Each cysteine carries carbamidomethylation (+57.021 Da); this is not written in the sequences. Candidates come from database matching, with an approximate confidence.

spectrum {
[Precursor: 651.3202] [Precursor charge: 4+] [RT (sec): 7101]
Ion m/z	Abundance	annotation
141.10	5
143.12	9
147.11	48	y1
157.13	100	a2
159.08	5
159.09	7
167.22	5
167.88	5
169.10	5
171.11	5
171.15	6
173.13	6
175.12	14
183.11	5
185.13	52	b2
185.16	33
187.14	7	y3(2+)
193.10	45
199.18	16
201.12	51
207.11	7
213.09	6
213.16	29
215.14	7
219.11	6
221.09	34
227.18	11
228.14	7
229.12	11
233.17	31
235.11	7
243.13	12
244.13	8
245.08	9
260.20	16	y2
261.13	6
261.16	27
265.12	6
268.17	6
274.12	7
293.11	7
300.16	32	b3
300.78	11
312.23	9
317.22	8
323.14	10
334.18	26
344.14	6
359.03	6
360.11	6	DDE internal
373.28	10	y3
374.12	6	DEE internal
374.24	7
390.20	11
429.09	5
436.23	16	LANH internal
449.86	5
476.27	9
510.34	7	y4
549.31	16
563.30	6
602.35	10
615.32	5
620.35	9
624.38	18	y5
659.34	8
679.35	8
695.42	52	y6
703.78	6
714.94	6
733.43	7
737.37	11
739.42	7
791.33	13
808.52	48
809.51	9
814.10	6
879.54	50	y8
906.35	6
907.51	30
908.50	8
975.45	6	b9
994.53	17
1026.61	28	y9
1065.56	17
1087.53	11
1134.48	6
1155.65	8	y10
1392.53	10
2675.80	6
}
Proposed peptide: LADIDKDGM(+15.99)LDDEEFALANHLIK
Probability correct: 0.90
Molecular formula: C113H180N28O40S | Calculated monoisotopic mass: 2601.2632 Da | Mass error: -4.4 ppm | Share of listed intensity explained: 35% | Cleavages seen: 12 of 22 | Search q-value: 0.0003 | Protein's organism: Rattus norvegicus

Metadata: The sample analysed here came from Rattus norvegicus. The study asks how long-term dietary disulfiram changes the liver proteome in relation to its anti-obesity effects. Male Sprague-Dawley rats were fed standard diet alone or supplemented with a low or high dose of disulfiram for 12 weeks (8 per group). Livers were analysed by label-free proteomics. The sample: strain: Sprague-Dawley; material: liver; treatment: disulfiram; dose: 100 mg/kg body weight; medium: standard diet; time: 12 weeks. Digestion was done with trypsin. How were the spectra acquired? On Q Exactive, using HCD.